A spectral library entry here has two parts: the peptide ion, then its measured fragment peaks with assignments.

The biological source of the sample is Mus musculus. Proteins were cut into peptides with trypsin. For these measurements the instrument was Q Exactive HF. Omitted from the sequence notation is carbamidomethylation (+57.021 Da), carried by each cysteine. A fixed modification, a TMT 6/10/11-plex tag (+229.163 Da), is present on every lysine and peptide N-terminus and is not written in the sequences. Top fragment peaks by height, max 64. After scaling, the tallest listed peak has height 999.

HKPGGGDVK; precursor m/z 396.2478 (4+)
(136.08,32);
(141.10,31);
(155.08,49);
(157.13,45);
(158.09,80);
(170.12,96);
(173.15,23);
(175.12,182);
(175.16,38);
(176.16,59);
(184.12,73) <b1++>;
(187.11,44);
(188.09,31);
(188.16,58);
(211.54,58);
(212.10,24) <int PGG>;
(215.11,43);
(229.17,37);
(230.17,999) <whole tag>;
(248.18,43);
(251.10,34);
(269.12,27) <int PGGG>;
(313.24,44);
(330.27,36);
(331.22,45);
(331.25,39);
(335.15,189);
(339.23,43) <a1+>;
(343.25,53);
(346.15,26);
(348.75,167);
(359.25,30) <y1-NH3+>;
(362.25,26);
(362.75,338) <b2++>;
(367.23,146) <b1+>;
(375.27,23);
(376.28,800) <y1+>;
(384.15,61) <int PGGGD>;
(384.26,35);
(386.26,43);
(418.20,24);
(419.21,26);
(430.29,102);
(446.24,31);
(458.28,103);
(468.30,32) <b5++>;
(473.33,35);
(475.34,110) <y2+>;
(482.81,46);
(496.81,41) <b6++>;
(505.32,25);
(518.33,53);
(532.29,26);
(533.29,31);
(554.32,125) <b7++>;
(560.29,27);
(561.33,53);
(563.30,23);
(567.36,41);
(633.41,41);
(634.33,83);
(634.41,59);
(635.33,89);
(741.41,25)
Est. probability: 99%

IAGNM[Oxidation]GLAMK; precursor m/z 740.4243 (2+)
(173.15,16);
(175.12,40);
(175.16,36);
(176.16,62);
(186.15,16);
(188.16,89);
(229.17,25);
(230.17,999) <whole tag>;
(243.11,14) <int AGN>;
(272.17,20);
(273.21,18);
(301.24,18);
(313.24,14);
(315.26,298) <a1+>;
(342.27,20);
(343.25,289) <b1+>;
(349.19,20);
(376.28,231) <y1+>;
(386.30,38) <a2+>;
(388.24,14);
(414.29,145) <b2+>;
(451.23,18);
(459.28,18);
(471.31,84) <b3+>;
(479.22,23);
(488.34,23);
(507.32,167) <y2+>;
(514.36,37);
(540.33,71);
(550.26,20);
(557.36,165) <a4+>;
(558.34,13);
(578.35,163) <y3+>;
(585.36,142) <b4+>;
(640.40,14);
(664.41,14);
(668.39,35) <b5-CH4SO+>;
(672.91,83);
(673.39,20);
(691.44,40) <y4+>;
(699.91,25);
(708.39,19);
(708.43,317) <p-CH4SO++>;
(709.41,13);
(725.41,111) <b6-CH4SO+>;
(748.46,110) <y5+>;
(774.44,21);
(810.50,64);
(815.47,16);
(831.50,67) <y6-CH4SO+>;
(838.50,104) <b7-CH4SO+>;
(874.50,16) <a7+>;
(902.50,12) <b7+>;
(909.54,89) <b8-CH4SO+>;
(945.54,31) <y7-CH4SO+>;
(1002.56,88) <y8-CH4SO+>;
(1040.58,33) <b9-CH4SO+>;
(1058.59,14);
(1073.60,114) <y9-CH4SO+>;
(1186.68,38);
(1240.70,16);
(1257.72,118);
(1258.72,123);
(1261.73,40)
Est. probability: 99%

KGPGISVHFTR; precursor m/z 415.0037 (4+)
(120.08,426) <imm. F>;
(132.08,160);
(136.08,177);
(144.08,188);
(155.08,62);
(158.09,210) <y1-NH3+>;
(159.09,750);
(170.06,315);
(173.13,81);
(175.12,682) <y1+>;
(176.11,68);
(187.09,251);
(188.16,81);
(200.14,376);
(207.11,78);
(211.89,204);
(221.13,70);
(227.15,169);
(230.17,849) <whole tag>;
(237.17,99);
(248.18,61);
(255.15,715);
(257.14,79);
(259.14,94) <y2-NH3+>;
(272.18,565);
(276.17,128) <y2+>;
(280.11,92);
(280.22,66);
(280.65,167) <y4++>;
(283.14,66);
(285.13,179);
(288.20,147);
(301.21,88);
(308.73,102);
(312.17,155);
(316.64,125);
(322.73,221) <b2++>;
(343.25,100);
(344.98,295);
(376.28,892);
(385.77,265);
(399.76,706) <b4++>;
(406.21,70) <y3-NH3+>;
(423.23,475) <y3+>;
(442.31,643);
(456.31,211) <b5++>;
(473.33,528);
(477.83,70);
(482.24,102);
(485.83,244);
(489.36,172);
(490.82,140) <b6-H2O++>;
(499.82,300) <b6++>;
(522.30,76);
(530.35,999);
(543.33,225);
(560.29,232) <y4+>;
(570.30,233);
(629.30,128);
(643.43,218);
(672.40,62);
(673.40,88);
(716.34,158);
(746.39,81) <y6+>
Est. probability: 99%

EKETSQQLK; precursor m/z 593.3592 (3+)
(136.08,34);
(158.13,30);
(158.14,34);
(159.11,36);
(159.13,62);
(175.12,89);
(175.16,73);
(176.16,115);
(188.16,109);
(211.61,219);
(211.61,121);
(211.62,35);
(211.62,27);
(211.63,31);
(211.64,74);
(211.64,89);
(211.64,58);
(211.65,27);
(229.17,35);
(230.17,999) <whole tag>;
(239.09,115);
(248.18,26);
(285.01,328);
(299.06,116);
(315.26,53);
(331.22,121) <a1+>;
(343.25,86);
(344.74,27);
(355.07,195);
(359.21,119) <b1+>;
(376.28,411) <y1+>;
(409.26,93);
(415.29,35);
(418.99,87);
(423.26,73) <b3++>;
(452.80,83);
(459.79,29);
(473.33,89);
(473.78,112) <b4++>;
(489.36,184) <y2+>;
(503.30,29);
(517.30,117) <b5++>;
(525.81,62);
(529.27,25);
(567.33,106);
(581.33,106) <b6++>;
(587.68,69) <p-NH3+++>;
(589.84,35);
(600.39,31) <y3-NH3+>;
(617.42,36) <y3+>;
(631.36,74);
(645.36,151) <b7++>;
(691.40,29);
(801.96,61);
(810.47,99);
(810.51,45);
(810.97,164);
(811.02,68);
(832.51,32) <y5+>;
(893.49,26);
(933.55,35) <y6+>;
(1462.81,27);
(1463.81,63);
(1465.81,57)
Est. probability: 99%